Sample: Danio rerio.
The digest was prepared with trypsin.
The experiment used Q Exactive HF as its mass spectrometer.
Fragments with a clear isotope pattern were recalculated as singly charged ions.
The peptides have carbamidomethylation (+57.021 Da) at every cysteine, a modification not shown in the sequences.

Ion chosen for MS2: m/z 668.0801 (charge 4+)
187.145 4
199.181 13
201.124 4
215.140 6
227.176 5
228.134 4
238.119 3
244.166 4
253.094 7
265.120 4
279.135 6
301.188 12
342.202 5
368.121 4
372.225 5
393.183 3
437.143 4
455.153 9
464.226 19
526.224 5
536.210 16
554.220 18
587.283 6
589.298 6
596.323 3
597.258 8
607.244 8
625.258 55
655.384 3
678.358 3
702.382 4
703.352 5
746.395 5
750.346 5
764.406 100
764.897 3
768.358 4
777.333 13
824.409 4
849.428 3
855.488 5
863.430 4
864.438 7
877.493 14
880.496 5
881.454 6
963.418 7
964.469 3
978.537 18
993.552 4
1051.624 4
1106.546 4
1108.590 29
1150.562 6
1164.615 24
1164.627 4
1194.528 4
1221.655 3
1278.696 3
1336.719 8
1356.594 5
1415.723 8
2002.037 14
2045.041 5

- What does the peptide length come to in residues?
  A total of 25 residues.

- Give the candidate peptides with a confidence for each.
  HDDSVAPGTTFTYIWTLPASHAPGK - firm, 99%

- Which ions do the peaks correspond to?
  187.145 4 TL-CO internal
199.181 13 n/a
201.124 4 n/a
215.140 6 TL internal
227.176 5 n/a
228.134 4 n/a
238.119 3 n/a
244.166 4 n/a
253.094 7 b2
265.120 4 TY internal
279.135 6 n/a
301.188 12 y3
342.202 5 n/a
368.121 4 b3
372.225 5 y4
393.183 3 n/a
437.143 4 b4-H2O
455.153 9 b4
464.226 19 PASHA internal
526.224 5 a5
536.210 16 b5-H2O
554.220 18 b5
587.283 6 n/a
589.298 6 n/a
596.323 3 n/a
597.258 8 n/a
607.244 8 b6-H2O
625.258 55 b6
655.384 3 n/a
678.358 3 n/a
702.382 4 n/a
703.352 5 n/a
746.395 5 y8-H2O
750.346 5 n/a
764.406 100 y8
764.897 3 n/a
768.358 4 n/a
777.333 13 n/a
824.409 4 n/a
849.428 3 n/a
855.488 5 n/a
863.430 4 n/a
864.438 7 n/a
877.493 14 y9
880.496 5 n/a
881.454 6 n/a
963.418 7 b10-H2O
964.469 3 n/a
978.537 18 y10
993.552 4 n/a
1051.624 4 n/a
1106.546 4 n/a
1108.590 29 n/a
1150.562 6 n/a
1164.615 24 y11
1164.627 4 n/a
1194.528 4 n/a
1221.655 3 n/a
1278.696 3 n/a
1336.719 8 n/a
1356.594 5 n/a
1415.723 8 n/a
2002.037 14 n/a
2045.041 5 y19

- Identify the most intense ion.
  The ion y8 gives the peak at m/z 764.406; it corresponds to the last 8 residues (PASHAPGK), charge 1+.

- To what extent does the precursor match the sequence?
  That is an error of -0.3 ppm, since the calculated m/z is 668.0803.

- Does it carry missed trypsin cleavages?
  No, none.

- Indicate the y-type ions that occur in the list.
  y3, y4, y8, y9, y10, y11 and y19.